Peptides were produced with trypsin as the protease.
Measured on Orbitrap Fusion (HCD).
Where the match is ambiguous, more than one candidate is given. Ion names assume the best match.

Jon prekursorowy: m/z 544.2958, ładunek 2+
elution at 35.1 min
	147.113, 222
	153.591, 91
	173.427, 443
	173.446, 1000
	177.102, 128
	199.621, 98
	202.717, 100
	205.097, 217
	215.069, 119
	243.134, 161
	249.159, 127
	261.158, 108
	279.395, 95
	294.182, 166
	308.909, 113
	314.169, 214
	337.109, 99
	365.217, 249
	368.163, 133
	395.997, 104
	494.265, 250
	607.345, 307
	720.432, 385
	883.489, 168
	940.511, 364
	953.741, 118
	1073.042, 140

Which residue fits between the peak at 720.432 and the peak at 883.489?
The gap is 163.057, which matches tyrosine (Y), residue mass 163.063.

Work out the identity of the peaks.
y1 = 147.113; a2 = 177.102; b2 = 205.097; int. LE = 243.134; y2 = 294.182; int. LEA = 314.169; y3 = 365.217; b3 = 368.163; y4 = 494.265; y5 = 607.345; y6 = 720.432; y7 = 883.489; y8 = 940.511

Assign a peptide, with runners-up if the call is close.
FGYLLEAFK (confidence 99%)